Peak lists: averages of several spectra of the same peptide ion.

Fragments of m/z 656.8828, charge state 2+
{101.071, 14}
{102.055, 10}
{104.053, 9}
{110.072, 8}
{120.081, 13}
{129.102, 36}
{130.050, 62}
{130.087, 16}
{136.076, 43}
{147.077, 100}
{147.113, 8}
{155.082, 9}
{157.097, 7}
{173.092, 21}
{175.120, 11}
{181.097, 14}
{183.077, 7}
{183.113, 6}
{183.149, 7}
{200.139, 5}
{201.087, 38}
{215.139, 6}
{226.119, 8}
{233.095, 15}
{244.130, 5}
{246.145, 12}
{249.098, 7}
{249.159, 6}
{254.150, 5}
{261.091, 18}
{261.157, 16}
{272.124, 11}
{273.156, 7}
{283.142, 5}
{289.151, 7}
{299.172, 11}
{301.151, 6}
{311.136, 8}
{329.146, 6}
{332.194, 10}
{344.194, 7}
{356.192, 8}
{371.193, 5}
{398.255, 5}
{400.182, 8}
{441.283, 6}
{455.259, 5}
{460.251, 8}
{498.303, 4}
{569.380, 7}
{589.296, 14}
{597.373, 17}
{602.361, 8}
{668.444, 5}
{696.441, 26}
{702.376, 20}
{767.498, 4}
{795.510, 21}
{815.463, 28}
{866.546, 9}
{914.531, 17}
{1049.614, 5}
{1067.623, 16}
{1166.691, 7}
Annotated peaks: y1 (147.08), y1-17 (130.05), y9 (815.46), b8 (696.44), b9 (795.51), b7 (597.37), b13 (1067.62), immonium Q (101.07), y2 (246.15), int AAGV (299.17), b10 (866.55), int SGV-18 (226.12), a7 (569.38), b14 (1166.69), int GSGV (301.15), b5 (441.28), b13-18 (1049.61), a8 (668.44), b9^2+ (398.26), int SGV (244.13), b6 (498.30)
Candidate: KLGAAGVVVAGSGVQ
Certainty: very high, 99%
Chemical formula: C57H101N17O18; Calculated mass: 1311.7510 Da; Share of listed intensity explained: 43%; From protein: PTS system glucose-specific EIICB component (ptsG, P69786); Position in protein: 442-456; Species: Escherichia coli; Residues whose order the peaks leave open: K1-A5, G11-G13

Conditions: The origin of the sample is Escherichia coli. Ion dissociation was performed by HCD.